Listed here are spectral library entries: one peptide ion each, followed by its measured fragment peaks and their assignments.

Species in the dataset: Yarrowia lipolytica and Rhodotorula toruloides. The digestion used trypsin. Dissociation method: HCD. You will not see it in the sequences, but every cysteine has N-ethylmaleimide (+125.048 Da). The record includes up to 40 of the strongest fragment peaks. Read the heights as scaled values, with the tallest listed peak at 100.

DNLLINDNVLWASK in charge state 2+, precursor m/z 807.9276
120.080 11
129.101 9 y1-H2O
136.076 7
136.103 7
144.927 8
145.987 8
175.397 9
178.314 52
202.079 10 a2
211.143 13
227.174 10 internal LL
230.076 87 b2
244.105 9
268.713 9
305.182 29 y3
315.168 10 a3
343.160 100 b3
343.343 10
345.773 10
370.300 10
456.243 35 b4
491.260 19 y4
604.347 14 y5
767.390 31
798.922 11 precursor-H2O^2+
817.448 11 y7
1046.525 90 y9
1076.477 14
1159.609 97 y10
1272.696 56 y11
Confidence: 0.99

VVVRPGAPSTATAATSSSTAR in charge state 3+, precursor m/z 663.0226
117.953 9
122.598 9
129.015 10
145.097 11
153.746 10
171.148 16 a2
178.319 34
185.586 11
199.145 20 b2
206.879 12
206.902 13
381.692 17 y8-H2O^2+
454.314 15 b4
464.771 21
473.779 28 b10-H2O^2+
509.301 16 b11-H2O^2+
521.271 35 y5
559.820 47 b12-H2O^2+
568.824 34 b12^2+
595.343 31 b13-H2O^2+
608.301 65 y6
639.865 21 b14^2+
645.822 21 y14-H2O^2+
657.014 25
679.428 56 b7
709.351 100 y7
780.388 89 y8
833.397 19
851.426 59 y9
863.518 36 b9
885.943 19
952.468 28 y10
1035.608 33 b11
1379.448 18
Confidence: 0.99